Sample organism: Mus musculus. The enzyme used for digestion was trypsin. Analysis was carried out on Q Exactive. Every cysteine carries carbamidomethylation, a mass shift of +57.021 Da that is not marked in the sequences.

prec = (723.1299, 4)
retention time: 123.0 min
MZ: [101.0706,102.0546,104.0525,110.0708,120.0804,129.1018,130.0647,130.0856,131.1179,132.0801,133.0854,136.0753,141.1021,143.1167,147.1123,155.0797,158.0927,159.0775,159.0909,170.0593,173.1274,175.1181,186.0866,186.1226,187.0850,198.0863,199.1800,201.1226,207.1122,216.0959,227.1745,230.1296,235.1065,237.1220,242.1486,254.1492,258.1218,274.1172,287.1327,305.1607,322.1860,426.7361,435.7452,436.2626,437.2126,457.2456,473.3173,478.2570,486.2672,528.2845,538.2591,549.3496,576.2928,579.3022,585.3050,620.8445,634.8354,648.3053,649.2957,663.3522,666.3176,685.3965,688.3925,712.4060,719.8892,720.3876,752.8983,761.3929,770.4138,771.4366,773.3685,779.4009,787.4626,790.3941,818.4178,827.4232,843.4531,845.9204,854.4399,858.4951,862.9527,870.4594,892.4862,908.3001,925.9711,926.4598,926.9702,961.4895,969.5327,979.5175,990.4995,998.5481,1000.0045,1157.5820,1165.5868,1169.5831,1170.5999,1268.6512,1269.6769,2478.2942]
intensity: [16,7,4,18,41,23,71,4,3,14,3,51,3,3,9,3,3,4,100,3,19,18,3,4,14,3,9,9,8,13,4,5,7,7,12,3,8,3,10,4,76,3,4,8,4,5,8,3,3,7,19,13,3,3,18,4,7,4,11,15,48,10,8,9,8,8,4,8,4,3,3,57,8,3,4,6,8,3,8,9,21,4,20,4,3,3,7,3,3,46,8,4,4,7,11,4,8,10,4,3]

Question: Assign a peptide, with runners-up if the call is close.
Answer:
1. KGLHLYGTQGNVGLTNAWSIIQTDFR (99%)

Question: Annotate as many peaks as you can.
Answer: 159.09 = W immonium; 322.19 = y2; 779.40 = y6; 136.08 = Y immonium; 666.32 = y5; 979.52 = y8; 120.08 = F immonium; 862.95 = b17++; 892.49 = y7; 538.26 = y4; 173.13 = int. SI-CO; 110.07 = H immonium; 585.31 = b11++; 175.12 = y1; 101.07 = Q immonium; 663.35 = b13++; 549.35 = b5; 216.10 = int. TN; 242.15 = int. IQ; 649.30 = y5-NH3; 1165.59 = y9; 287.13 = int. GTQ; 712.41 = b6; 199.18 = int. II-CO; 201.12 = int. SI; 258.12 = int. AW; 761.39 = y6-H2O; 854.44 = b17-NH3++; 436.26 = b4; 720.39 = b14++ isotope; 719.89 = b14++; 990.50 = b19-H2O++; 634.84 = b12++; 528.28 = b10++; 230.13 = int. AW-CO; 305.16 = y2-NH3; 437.21 = y3; 186.12 = b2; 998.55 = b9; 435.75 = b8++; 770.41 = b15++; 227.17 = int. II; 159.08 = int. GT; 648.31 = y5-H2O; 186.09 = int. QG; 158.09 = y1-NH3; 198.09 = int. TN-H2O; 576.29 = b11-H2O++; 274.12 = int. WS; 426.74 = b8-H2O++; 141.10 = b3-H2O++

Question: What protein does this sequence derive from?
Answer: Tetraspanin-4 (Tspan4, Q9DCK3), residues 121 to 146.